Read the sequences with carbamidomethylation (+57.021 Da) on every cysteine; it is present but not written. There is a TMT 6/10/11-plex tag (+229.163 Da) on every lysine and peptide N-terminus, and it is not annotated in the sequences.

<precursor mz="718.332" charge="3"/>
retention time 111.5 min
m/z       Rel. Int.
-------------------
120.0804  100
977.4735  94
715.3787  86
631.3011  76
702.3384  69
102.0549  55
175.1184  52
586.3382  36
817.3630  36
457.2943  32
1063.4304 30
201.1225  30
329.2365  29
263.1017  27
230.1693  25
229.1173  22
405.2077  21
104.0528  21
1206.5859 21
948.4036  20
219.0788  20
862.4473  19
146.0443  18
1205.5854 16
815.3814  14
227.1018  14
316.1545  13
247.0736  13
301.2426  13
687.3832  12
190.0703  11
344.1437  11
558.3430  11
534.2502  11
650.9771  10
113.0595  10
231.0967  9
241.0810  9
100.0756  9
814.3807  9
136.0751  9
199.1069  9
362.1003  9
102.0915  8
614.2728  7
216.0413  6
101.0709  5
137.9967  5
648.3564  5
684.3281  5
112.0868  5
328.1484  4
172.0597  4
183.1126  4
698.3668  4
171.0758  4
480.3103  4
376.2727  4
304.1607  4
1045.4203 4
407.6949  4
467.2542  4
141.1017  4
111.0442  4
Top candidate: VQEEFDIDMDAPETER (99%)
Modified residues: only the fixed ones
Elemental formula: C88[13C]4H142N21[15N]O35S
Calculated mass: 2151.9833 Da
Explained intensity: 87%
Bond coverage: 15 of 15
Neutral mass: 2151.974 Da
Order not fixed by the main ion series: none
Assigned peaks:
120.0804 → F immonium
977.4735 → b6
715.3787 → b4
631.3011 → y5
702.3384 → y6
102.0549 → E immonium
175.1184 → y1
586.3382 → b3
817.3630 → y7
457.2943 → b2
1063.4304 → y9
201.1225 → int(DI-CO)
329.2365 → b1
263.1017 → int(FD)
230.1693 → intact tag
229.1173 → int(DI)
405.2077 → y3
104.0528 → M immonium
1206.5859 → b8 isotope
948.4036 → y8
219.0788 → int(DM-CO)
862.4473 → b5
1205.5854 → b8
227.1018 → int(PE)
316.1545 → y5 2+
247.0736 → int(DM)
301.2426 → a1
687.3832 → a4
344.1437 → int(DID)
558.3430 → a3
534.2502 → y4
231.0967 → int(ET)
199.1069 → int(PE-CO)
362.1003 → int(DMD)
614.2728 → y5-NH3
101.0709 → Q immonium
684.3281 → y6-H2O
112.0868 → R-NH3 immonium
328.1484 → int(PET)
304.1607 → y2
1045.4203 → y9-H2O

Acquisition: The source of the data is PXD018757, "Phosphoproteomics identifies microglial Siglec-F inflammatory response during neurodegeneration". Sample organism: Mus musculus. Conditions of this sample: method: TMT labelled, phosphopeptide enrichment, LC-MS/MS; extract: phosphotyrosine enrichment. Protease for the digest: trypsin. Fragment ions were generated by HCD.